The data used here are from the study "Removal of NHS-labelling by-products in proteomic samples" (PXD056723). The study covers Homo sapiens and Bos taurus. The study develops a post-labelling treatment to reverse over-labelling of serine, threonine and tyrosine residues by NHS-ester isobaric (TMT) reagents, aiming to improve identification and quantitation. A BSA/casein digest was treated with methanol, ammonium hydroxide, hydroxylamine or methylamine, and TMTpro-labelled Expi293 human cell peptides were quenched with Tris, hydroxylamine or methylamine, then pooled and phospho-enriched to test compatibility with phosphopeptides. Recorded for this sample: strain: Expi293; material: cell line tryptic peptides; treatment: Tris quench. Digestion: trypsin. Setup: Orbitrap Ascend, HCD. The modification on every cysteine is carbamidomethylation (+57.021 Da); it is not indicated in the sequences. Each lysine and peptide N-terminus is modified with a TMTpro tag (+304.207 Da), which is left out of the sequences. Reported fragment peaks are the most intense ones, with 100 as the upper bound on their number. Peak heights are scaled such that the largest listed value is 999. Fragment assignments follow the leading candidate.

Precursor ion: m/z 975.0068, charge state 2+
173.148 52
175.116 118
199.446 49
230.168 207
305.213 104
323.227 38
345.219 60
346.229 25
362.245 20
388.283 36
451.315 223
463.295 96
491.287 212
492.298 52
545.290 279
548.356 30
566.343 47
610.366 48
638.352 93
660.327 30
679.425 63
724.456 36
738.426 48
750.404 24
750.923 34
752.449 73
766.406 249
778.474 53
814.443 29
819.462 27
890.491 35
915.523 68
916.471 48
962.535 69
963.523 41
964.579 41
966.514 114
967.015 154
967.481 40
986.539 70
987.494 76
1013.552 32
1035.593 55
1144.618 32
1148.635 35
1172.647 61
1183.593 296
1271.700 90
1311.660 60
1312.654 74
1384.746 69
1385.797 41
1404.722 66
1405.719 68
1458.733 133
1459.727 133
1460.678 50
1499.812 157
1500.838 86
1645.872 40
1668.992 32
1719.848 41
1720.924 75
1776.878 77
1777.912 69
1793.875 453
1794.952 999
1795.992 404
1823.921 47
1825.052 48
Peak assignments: 175.116: y1 | 305.213: whole tag | 345.219: y3 | 463.295: a1 | 491.287: b1 | 545.290: y5 | 610.366: a2 | 638.352: b2 | 660.327: y6 | 738.426: a3 | 766.406: b3 | 962.535: b5 | 966.514: parent-NH3++ | 967.015: parent-NH3++ iso1 | 987.494: y10 | 1183.593: y12 | 1271.700: b9-H2O | 1311.660: y13 | 1312.654: y13 iso1 | 1404.722: b10 | 1405.719: b10 iso1 | 1458.733: y14 | 1459.727: y14 iso1
Leading candidate: WFQPVANAADAEAVR (0.99)
PTMs: only the fixed ones; Elemental formula: C82[13C]7H134N22[15N]2O25; Precursor mass error: -7.0 ppm; Source protein: Insulin receptor substrate 4 (IRS4, O14654); Residues: 1162-1176